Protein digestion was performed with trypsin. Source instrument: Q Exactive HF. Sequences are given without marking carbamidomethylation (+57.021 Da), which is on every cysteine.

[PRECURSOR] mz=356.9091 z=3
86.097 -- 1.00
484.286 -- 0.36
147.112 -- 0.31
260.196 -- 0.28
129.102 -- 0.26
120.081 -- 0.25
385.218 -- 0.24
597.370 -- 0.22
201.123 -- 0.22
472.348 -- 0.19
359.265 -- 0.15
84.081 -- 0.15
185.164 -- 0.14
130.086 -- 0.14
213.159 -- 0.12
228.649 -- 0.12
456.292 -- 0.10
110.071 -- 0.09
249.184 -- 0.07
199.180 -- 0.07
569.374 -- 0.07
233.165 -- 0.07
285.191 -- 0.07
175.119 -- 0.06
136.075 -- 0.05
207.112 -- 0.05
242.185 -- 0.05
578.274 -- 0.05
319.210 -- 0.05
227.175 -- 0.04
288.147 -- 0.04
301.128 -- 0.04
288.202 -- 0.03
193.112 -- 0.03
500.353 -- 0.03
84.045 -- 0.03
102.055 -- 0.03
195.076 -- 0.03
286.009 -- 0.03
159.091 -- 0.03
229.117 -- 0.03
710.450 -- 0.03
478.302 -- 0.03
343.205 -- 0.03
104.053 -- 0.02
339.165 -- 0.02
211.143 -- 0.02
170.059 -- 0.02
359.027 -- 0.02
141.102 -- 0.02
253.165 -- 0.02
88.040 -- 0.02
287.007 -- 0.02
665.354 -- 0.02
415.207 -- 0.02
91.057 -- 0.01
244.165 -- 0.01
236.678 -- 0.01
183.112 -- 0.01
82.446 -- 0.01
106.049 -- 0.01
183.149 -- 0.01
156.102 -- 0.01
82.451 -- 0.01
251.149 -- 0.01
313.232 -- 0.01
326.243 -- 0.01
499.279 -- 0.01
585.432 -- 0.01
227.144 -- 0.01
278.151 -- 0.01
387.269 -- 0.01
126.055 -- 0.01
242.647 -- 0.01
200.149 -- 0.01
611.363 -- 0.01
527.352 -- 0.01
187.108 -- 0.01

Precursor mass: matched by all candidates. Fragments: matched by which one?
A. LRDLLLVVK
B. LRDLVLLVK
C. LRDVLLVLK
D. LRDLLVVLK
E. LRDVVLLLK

Answer: C, LRDVLLVLK.

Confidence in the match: high, 99%
Fragment annotation:
* 147.112 = y1
* 260.196 = y2
* 359.265 = y3
* 472.348 = y4
* 236.678 = y4²⁺
* 585.432 = y5
* 385.218 = b3
* 193.112 = b3²⁺
* 484.286 = b4
* 242.647 = b4²⁺
* 597.370 = b5
* 710.450 = b6
* 129.102 = y1-H2O
* 130.086 = y1-NH3
* 242.185 = y2-H2O
* 253.165 = b2-NH3
* 456.292 = a4
* 569.374 = a5
* 185.164 = internal VL-CO
* 199.180 = internal LL-CO
* 213.159 = internal VL
* 227.175 = internal LL
* 326.243 = internal VLL
* 84.081 = imm(K-NH3)
* 86.097 = imm(L/I)
* 88.040 = imm(D)